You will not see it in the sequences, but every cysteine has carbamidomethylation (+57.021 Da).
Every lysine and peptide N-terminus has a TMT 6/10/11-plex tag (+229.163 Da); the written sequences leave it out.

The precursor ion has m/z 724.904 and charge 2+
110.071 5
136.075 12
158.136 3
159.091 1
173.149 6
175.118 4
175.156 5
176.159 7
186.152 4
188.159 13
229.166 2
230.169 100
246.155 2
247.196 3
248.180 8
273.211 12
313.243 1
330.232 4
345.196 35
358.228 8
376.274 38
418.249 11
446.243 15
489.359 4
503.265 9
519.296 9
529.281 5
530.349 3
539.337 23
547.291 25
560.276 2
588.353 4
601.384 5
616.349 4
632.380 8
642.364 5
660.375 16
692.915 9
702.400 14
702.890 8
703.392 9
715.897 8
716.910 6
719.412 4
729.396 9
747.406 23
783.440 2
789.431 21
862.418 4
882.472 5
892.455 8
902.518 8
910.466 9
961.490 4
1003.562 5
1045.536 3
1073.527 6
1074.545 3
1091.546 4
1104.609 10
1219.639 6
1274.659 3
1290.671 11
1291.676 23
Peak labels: 230.17 cleaved tag | 376.27 y1+ | 345.20 b1+ | 547.29 b3+ | 747.41 b5+ | 539.34 y2+ | 789.43 y4+ | 660.38 b4+ | 446.24 b2+ | 702.40 y3+ | 136.08 immonium Y | 418.25 a2+ | 1104.61 y7+ | 729.40 b5-H2O+ | 519.30 a3+ | 910.47 b6+ | 892.46 b6-H2O+ | 902.52 y5+ | 715.90 precursor-H2O++ | 632.38 a4+ | 1073.53 b7+ | 1003.56 y6+ | 529.28 b3-H2O+ | 882.47 a6+ | 642.36 b4-H2O+ | 719.41 a5+ | 1045.54 a7+
Possible identities:
1. DTTLSYYK (99%)
Modified residues: only the fixed ones; Monoisotopic mass: 1447.7964 Da; Bonds covered: 7 of 7; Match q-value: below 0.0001; Organism: Mus musculus; Precursor neutral mass: 1447.793 Da; Order not fixed by the main ion series: none

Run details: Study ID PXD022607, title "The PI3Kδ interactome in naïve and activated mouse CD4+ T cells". Taxonomy: Mus musculus. Sample details: material: CD4+ T cell blasts; extract: streptavidin affinity purification; mixed: p110δ-AviTag vs control pull-down, unstimulated vs TCR-stimulated. Enzyme: trypsin. Spectra were recorded on Q Exactive Plus using HCD fragmentation.